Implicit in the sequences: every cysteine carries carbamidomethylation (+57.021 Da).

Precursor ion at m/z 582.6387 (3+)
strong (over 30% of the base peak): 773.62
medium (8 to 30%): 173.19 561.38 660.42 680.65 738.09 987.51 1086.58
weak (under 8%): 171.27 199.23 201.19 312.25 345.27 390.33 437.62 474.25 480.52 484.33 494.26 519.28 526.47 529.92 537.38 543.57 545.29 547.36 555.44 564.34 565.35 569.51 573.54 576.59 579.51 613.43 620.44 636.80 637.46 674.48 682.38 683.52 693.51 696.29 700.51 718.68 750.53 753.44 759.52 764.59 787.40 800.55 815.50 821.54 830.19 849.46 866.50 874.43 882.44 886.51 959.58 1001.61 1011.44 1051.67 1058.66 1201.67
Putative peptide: SLADSDRELVVSELGR (confidence 99%)
Chemical formula: C72H124N22O28
Calculated mass: 1744.8955 Da
Error: -0.7 ppm
Intensity explained: 70%
Bonds covered: 10 of 15
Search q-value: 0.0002
Precursor neutral mass: 1744.894 Da
Interpreted peaks: y14 2+ at 773.62, y13 2+ at 738.09, y6 at 660.42, y12 2+ at 680.65, y5 at 561.38, b9 at 987.51, a2 or y3 2+ at 173.19, b10 at 1086.58, b8 at 874.43, b2 at 201.19, y7 at 759.52, y14-H2O 2+ at 764.59, y10 2+ at 579.51, y3 at 345.27, y9 at 1001.61

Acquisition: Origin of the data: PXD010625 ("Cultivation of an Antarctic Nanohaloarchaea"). The protein sample was treated with trypsin for digestion. Acquisition instrument: Orbitrap Fusion Lumos. Expect fragment mass errors of up to 0.5 m/z.